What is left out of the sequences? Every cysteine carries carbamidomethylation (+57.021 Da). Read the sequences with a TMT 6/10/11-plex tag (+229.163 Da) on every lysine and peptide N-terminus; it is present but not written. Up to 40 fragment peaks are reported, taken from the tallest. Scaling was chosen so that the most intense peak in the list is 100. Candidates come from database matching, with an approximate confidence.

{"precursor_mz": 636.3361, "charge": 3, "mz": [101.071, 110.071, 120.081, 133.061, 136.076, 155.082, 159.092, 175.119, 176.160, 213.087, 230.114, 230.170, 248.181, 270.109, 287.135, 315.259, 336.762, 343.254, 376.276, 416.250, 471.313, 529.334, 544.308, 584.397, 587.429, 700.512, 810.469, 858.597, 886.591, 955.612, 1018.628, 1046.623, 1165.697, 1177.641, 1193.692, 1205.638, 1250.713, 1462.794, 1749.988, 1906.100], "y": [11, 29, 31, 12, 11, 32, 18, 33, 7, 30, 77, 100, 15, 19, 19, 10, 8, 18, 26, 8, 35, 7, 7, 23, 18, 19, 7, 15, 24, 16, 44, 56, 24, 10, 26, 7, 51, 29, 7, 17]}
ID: KIWCFGPDGTGPN [99%]
PTMs: only the fixed ones
Formula: C81[13C]8H133N19[15N]2O23S
Monoisotopic mass: 1905.9813 Da
Bonds covered: 10 of 12
Protein match: Elongation factor 2 (EEF2, P13639)
Specificity: one end was not made by the enzyme
Order taken from the database: P7-D8, G9-T10
Assignments:
Imm-F 120.081
y1 133.061
internal-GP 155.082
Imm-W 159.092
y2-NH3 213.087
y2 230.114
whole tag 230.170
y3-NH3 270.109
y3 287.135
b1 587.429
b2 700.512
a3 858.597
b3 886.591
a4 1018.628
b4 1046.623
a5 1165.697
b5 1193.692
b6 1250.713
b8 1462.794

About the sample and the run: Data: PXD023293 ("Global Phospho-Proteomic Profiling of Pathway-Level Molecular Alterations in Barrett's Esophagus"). Sample from Homo sapiens. Sample details: material: esophageal biopsy; multiplexed: Barrett's esophagus, paired adjacent normal and non-Barrett's control biopsies. Proteins were proteolysed with trypsin. MS instrument: Q Exactive HF-X. Where isotope peaks gave a fragment's charge, it was converted to its singly charged m/z.